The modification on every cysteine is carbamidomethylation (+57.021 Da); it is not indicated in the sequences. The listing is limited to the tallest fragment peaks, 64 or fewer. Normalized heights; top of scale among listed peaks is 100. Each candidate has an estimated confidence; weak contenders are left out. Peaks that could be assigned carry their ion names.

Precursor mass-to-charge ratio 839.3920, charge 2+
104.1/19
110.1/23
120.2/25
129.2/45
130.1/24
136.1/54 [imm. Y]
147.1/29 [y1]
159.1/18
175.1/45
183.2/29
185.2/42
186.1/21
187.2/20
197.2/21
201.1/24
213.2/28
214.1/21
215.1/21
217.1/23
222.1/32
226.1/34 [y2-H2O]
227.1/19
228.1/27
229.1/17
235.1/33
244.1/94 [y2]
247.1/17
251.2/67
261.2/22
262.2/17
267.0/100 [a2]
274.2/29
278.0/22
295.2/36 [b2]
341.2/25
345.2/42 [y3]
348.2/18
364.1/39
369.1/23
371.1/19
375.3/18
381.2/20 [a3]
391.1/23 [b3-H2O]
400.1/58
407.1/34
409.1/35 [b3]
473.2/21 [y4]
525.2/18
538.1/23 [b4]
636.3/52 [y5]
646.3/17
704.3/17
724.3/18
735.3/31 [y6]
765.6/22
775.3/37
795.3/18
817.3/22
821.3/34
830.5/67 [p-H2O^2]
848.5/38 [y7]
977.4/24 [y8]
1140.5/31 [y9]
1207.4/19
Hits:
1. MYNEYELVYQTPK (99%)
Elemental formula: C77H112N16O24S; Share of listed intensity explained: 38%; Species: Salmonella phage; Observed mass: 1676.769 Da; Residues whose order the peaks leave open: M1-Y2

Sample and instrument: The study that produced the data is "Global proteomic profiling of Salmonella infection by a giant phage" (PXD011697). Source organism: Salmonella phage SPN3US. Cells pelleted, boiled in SDS buffer, separated on 12% SDS-PAGE, each lane cut into six slices, reduced (TCEP), alkylated (iodoacetamide), trypsin digested in gel; HPLC-ESI-MS/MS on Orbitrap Fusion Lumos. The sample: material: cells; medium: M9CA medium with glucose. The protease here was trypsin. The peptides were measured on Orbitrap Fusion Lumos. Fragment m/z values are accurate only to about 0.5.